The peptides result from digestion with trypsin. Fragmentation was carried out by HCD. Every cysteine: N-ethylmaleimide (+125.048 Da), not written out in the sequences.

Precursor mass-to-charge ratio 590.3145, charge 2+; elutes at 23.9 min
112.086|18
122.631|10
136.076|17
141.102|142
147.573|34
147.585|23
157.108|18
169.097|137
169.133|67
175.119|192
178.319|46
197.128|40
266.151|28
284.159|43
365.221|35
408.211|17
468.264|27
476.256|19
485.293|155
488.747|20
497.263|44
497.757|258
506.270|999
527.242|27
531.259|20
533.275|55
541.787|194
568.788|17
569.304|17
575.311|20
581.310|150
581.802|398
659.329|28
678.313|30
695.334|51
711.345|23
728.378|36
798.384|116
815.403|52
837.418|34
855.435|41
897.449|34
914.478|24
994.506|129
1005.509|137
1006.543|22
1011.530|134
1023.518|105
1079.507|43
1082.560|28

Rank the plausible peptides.
PAPVSNEGPRR, very high

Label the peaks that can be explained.
175.119 (y1), 485.293 (y4), 728.378 (y6), 815.403 (y7), 408.211 (y7^2), 914.478 (y8), 1011.530 (y9), 506.270 (y9^2), 1082.560 (y10), 541.787 (y10^2), 169.097 (b2), 266.151 (b3), 365.221 (b4), 695.334 (b7), 1005.509 (b10), 157.108 (y1-18), 468.264 (y4-17), 711.345 (y6-17), 798.384 (y7-17), 897.449 (y8-17), 994.506 (y9-17), 497.263 (y9-18^2), 497.757 (y9-17^2), 533.275 (y10-17^2), 678.313 (b7-17), 141.102 (a2), 581.310 (p-18^2), 581.802 (p-17^2), 169.133 (internal-PV-28), 197.128 (internal-PV), 284.159 (internal-PVS), 527.242 (internal-PVSNE), 112.086 (R-17 immonium)

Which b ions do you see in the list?
b2, b3, b4, b7 and b10.

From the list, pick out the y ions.
y1, y4, y6, y7, y8, y9 and y10.